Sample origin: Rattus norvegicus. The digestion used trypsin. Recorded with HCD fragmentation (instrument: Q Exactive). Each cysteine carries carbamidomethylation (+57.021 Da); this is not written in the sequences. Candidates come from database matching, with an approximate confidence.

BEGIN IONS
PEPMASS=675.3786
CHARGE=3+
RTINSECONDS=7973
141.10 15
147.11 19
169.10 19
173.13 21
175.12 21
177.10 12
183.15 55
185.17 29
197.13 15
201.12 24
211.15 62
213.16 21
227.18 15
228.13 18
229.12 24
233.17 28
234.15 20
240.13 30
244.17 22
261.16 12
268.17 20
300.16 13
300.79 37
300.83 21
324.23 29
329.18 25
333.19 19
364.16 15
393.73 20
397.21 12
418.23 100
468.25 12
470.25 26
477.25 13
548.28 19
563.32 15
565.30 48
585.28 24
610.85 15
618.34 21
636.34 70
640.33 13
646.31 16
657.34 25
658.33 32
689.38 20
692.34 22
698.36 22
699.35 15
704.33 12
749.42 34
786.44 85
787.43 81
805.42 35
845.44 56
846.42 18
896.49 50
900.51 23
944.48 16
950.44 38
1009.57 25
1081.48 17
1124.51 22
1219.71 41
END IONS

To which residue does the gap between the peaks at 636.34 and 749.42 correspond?
The gap equals 113.08 and corresponds to leucine or isoleucine (L/I), which has a residue mass of 113.08.

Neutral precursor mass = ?
Using (m/z − 1.00728) × 3, the mass is 2023.114 Da.

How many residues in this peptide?
18 amino acid residues.

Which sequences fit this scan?
EKAPEHIPLLFIAFPSSK
Certainty: 99%

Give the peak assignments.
[(418.23, "y(4)"), (636.34, "y(6)"), (896.49, "y(8)"), (565.30, "y(5)"), (1219.71, "y(11)"), (805.42, "b(7)"), (749.42, "y(7)"), (240.13, "b(2)-H2O"), (324.23, "internal-IPL"), (329.18, "b(3)"), (1009.57, "y(9)"), (692.34, "b(6)"), (234.15, "y(2)"), (548.28, "y(5)-NH3"), (147.11, "y(1)"), (477.25, "internal-PEHI")]
Likely also present: KYDVDTLDMVFLDHWK, charge 3, m/z 675.67; its peaks: y(2) 333.19, y(3) 470.25, y(4) 585.28, y(5) 698.36, y(6) 845.44, b(8) 950.44, b(9) 1081.48